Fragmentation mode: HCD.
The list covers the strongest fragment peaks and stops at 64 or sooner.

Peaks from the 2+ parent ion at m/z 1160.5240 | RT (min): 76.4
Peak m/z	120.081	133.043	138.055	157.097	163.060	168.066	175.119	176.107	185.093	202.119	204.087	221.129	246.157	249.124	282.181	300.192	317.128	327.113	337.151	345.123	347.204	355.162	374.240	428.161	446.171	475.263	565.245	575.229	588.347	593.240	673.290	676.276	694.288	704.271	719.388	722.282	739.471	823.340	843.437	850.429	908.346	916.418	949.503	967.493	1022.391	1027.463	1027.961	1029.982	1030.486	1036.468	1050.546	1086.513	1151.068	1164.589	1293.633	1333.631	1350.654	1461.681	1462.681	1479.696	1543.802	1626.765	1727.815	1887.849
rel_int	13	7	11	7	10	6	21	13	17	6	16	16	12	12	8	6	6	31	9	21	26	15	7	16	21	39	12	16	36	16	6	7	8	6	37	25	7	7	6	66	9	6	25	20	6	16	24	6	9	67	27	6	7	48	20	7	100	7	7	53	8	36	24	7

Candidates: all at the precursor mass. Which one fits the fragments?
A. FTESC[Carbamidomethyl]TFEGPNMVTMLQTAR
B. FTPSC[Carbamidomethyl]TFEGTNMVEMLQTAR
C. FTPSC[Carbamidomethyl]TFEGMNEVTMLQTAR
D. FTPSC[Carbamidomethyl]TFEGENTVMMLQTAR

D
Count the b and y ions that match: 10 for A, 16 for B, 16 for C and 20 for D.

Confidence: 99%
What each peak is: F immonium = 120.08 | C(cam) immonium = 133.04 | internal PS-CO = 157.10 | y1 = 175.12 | internal PS = 185.09 | a2 = 221.13 | y2 = 246.16 | b2 = 249.12 | internal PSC[Carbamidomethyl]-H2O = 327.11 | internal PSC[Carbamidomethyl] = 345.12 | y3 = 347.20 | internal TPSC[Carbamidomethyl] = 446.17 | y4 = 475.26 | a5 = 565.25 | b5-H2O = 575.23 | y5 = 588.35 | b5 = 593.24 | b6-H2O = 676.28 | b6 = 694.29 | y6 = 719.39 | internal PSC[Carbamidomethyl]TFE = 722.28 | b7-H2O = 823.34 | y7 = 850.43 | y8 = 949.50 | y18-H2O^2+ = 1027.46 | y18-NH3^2+ = 1027.96 | y18^2+ = 1036.47 | y9 = 1050.55 | y10 = 1164.59 | y11 = 1293.63 | y12-NH3 = 1333.63 | y12 = 1350.65 | y13-H2O = 1461.68 | y13-NH3 = 1462.68 | y13 = 1479.70 | y14 = 1626.77 | y15 = 1727.82 | y16 = 1887.85